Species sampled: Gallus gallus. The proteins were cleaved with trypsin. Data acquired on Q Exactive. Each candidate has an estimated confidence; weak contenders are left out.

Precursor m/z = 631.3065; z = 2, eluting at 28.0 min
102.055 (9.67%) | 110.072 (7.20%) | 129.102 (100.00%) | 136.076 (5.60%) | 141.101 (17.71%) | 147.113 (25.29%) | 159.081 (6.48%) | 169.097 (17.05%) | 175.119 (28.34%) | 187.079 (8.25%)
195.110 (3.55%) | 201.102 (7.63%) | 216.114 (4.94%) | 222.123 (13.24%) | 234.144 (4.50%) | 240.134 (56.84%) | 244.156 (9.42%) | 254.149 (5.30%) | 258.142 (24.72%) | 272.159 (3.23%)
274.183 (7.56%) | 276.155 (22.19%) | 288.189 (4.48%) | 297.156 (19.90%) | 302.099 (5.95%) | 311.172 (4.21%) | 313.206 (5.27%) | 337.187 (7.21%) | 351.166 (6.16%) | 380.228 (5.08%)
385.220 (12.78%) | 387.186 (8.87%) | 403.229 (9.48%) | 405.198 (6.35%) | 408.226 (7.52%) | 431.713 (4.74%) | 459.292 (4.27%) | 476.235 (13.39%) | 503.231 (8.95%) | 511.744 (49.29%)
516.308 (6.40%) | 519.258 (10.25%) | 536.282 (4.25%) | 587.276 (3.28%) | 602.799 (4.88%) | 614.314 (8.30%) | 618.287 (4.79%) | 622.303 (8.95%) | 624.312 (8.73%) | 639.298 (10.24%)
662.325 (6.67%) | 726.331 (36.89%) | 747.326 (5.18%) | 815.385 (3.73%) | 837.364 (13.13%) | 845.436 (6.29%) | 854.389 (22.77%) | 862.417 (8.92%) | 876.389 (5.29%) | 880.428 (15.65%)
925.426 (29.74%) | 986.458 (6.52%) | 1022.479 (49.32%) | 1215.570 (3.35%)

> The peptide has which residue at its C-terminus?
Lysine, K.

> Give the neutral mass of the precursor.
1260.598 Da. Working: subtract the proton mass 1.00728 from the m/z, then multiply by 2.

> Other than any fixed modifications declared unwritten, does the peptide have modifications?
Yes. On the peptide: cyclisation to pyroglutamate on the N-terminus.

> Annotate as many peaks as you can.
147.113 = y1 | 276.155 = y2 | 405.198 = y3 | 476.235 = y4 | 639.298 = y5 | 726.331 = y6 | 854.389 = y7 | 925.426 = y8 | 1022.479 = y9 | 511.744 = y9++ | 240.134 = b2 | 337.187 = b3 | 408.226 = b4 | 536.282 = b5 | 986.458 = b9 | 129.102 = y1-H2O | 258.142 = y2-H2O | 387.186 = y3-H2O | 837.364 = y7-NH3 | 503.231 = y9-NH3++ | 222.123 = b2-H2O | 519.258 = b5-NH3 | 380.228 = a4 | 622.303 = precursor-H2O++ | 141.101 = PA-CO internal | 169.097 = PA internal | 297.156 = PAQ internal | 618.287 = PAQSYA internal | 102.055 = imm E | 136.076 = imm Y

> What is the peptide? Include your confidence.
#1 (pyro)-QKPAQSYAEEK: 99%

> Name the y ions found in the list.
y1, y2, y3, y4, y5, y6, y7, y8 and y9.

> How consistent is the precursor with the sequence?
Error -0.1 ppm vs. calculated m/z 631.3066.